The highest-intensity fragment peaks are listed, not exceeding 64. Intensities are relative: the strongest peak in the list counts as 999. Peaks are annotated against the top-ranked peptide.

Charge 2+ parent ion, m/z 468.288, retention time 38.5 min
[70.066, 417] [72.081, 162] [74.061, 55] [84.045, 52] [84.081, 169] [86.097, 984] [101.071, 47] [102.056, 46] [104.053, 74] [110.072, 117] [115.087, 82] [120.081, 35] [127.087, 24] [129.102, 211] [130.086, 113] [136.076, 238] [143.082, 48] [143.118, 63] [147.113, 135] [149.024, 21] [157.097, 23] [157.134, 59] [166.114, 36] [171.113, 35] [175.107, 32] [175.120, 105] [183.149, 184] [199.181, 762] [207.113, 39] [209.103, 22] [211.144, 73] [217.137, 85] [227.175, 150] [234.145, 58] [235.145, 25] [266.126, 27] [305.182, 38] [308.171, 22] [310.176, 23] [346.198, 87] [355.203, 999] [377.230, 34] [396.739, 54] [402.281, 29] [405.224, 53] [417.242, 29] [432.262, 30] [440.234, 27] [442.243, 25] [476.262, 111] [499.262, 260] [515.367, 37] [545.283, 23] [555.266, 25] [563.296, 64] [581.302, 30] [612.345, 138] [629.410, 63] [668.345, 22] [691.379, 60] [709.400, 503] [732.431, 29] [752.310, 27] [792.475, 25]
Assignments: 147.113 y1 | 234.145 y2 | 305.182 y3 | 442.243 y4 | 499.262 y5 | 612.345 y6 | 709.400 y7 | 355.203 y7^2 | 227.175 b2 | 129.102 y1-H2O | 130.086 y1-NH3 | 346.198 y7-H2O^2 | 199.181 a2 | 143.118 internal LG-CO | 171.113 internal LG | 183.149 internal IP-CO | 209.103 internal HA | 211.144 internal IP | 266.126 internal GHA | 308.171 internal LGH | 405.224 internal PLGH | 476.262 internal PLGHA | 563.296 internal PLGHAS | 70.066 imm P | 84.081 imm K-NH3 | 86.097 imm L/I | 110.072 imm H
Assignment: LIPLGHASK, 99%
Modifications: none
Cleavages seen: 7 of 8
Organism: Homo sapiens
Measured neutral mass: 934.561 Da
Stretches of unproven order: none

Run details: Species in the dataset: Homo sapiens and Mus musculus. Protease: trypsin. Data were collected on Q Exactive.